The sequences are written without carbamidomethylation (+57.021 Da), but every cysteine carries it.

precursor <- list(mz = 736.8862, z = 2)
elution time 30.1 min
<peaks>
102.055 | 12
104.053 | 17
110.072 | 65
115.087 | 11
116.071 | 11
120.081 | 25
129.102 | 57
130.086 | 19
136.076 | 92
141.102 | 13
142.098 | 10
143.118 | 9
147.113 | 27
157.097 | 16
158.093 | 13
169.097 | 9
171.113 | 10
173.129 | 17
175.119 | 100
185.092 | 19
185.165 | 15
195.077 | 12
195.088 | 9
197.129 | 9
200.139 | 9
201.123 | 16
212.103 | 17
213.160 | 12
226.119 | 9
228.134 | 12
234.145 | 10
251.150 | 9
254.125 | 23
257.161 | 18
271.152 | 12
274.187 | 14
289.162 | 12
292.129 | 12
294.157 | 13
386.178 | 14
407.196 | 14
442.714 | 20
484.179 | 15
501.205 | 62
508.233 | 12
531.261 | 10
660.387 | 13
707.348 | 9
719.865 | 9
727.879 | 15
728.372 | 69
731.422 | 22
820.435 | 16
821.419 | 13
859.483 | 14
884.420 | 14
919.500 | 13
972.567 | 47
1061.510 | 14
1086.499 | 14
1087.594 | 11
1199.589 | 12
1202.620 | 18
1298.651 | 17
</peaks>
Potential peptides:
  NRDDLQAAMAIVR [0.99]
PTMs: none | Chemical formula: C60H105N21O20S | Monoisotopic mass: 1471.7565 Da | Precursor mass error: +0.9 ppm | Matched intensity: 49% | Cleavages seen: 11 of 12 | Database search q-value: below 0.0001 | Observed mass: 1471.758 Da
Peak annotations:
y1 175.12
y2 274.19
y6 660.39
y7 731.42
y8 859.48
y9 972.57
y10 1087.59
y11 1202.62
b2 271.15
b3 386.18
b4 501.21
b7^2 407.20
b8 884.42
b8^2 442.71
b9^2 508.23
b10 1086.50
b11 1199.59
b12 1298.65
y1-NH3 158.09
y2-NH3 257.16
b2-NH3 254.13
b4-NH3 484.18
parent-H2O^2 727.88
parent-NH3^2 728.37
int IV-CO 185.17
int IV 213.16
M immonium 104.05

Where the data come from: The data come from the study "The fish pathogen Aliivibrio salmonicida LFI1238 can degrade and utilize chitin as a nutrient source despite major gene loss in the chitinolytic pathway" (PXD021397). Taxonomy: Aliivibrio salmonicida LFI1238. Experimental condition: strain: LFI1238; medium: minimal medium with 1% beta-chitin as sole carbon source; time: mid-exponential phase. Peptides were generated by digestion with trypsin. Spectra were acquired by HCD fragmentation; the instrument was Q Exactive.